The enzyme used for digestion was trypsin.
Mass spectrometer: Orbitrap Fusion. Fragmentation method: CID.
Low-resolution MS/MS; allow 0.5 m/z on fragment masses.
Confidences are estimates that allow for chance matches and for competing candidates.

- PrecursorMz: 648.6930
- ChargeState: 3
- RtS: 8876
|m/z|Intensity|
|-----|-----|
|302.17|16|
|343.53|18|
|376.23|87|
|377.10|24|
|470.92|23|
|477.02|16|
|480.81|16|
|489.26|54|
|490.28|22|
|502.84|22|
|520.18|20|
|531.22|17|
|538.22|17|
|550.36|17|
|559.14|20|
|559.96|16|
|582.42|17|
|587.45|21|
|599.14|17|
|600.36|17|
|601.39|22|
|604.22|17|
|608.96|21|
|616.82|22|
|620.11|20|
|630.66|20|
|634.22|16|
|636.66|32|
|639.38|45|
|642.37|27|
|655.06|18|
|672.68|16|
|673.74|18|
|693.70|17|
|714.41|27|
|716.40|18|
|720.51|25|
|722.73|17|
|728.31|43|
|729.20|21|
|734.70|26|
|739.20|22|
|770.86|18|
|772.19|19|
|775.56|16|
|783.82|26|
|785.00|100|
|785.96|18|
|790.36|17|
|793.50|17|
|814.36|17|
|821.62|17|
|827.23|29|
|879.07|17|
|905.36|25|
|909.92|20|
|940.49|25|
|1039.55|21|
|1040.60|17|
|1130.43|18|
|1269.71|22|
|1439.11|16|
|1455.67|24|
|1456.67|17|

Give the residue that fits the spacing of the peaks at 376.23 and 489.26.
The match is leucine or isoleucine (L/I): gap 113.03, residue mass 113.08.

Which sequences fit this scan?
* VQSDGQIVLVDDWIK(tmt) [0.99]

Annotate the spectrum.
785.00 b14 2+ | 376.23 y1 | 489.26 y2 | 728.31 b7 or b13 2+ | 940.49 b9 | 905.36 y5 | 720.51 y10-H2O 2+ | 1455.67 b13 | 377.10 y1 M+1 | 470.92 b9 2+ | 1269.71 b12 | 490.28 y2 M+1 | 502.84 y6 2+ | 1039.55 b10 | 608.96 y8 2+ | 520.18 b10 2+ | 1456.67 b13 M+1 | 1040.60 b10 M+1 | 790.36 y4

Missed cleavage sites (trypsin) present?
None present.

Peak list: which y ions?
y1, y2, y4, y5, y6 and y8.

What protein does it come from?
ATP-dependent RNA helicase A (DHX9, Q08211), residues 1075 to 1089.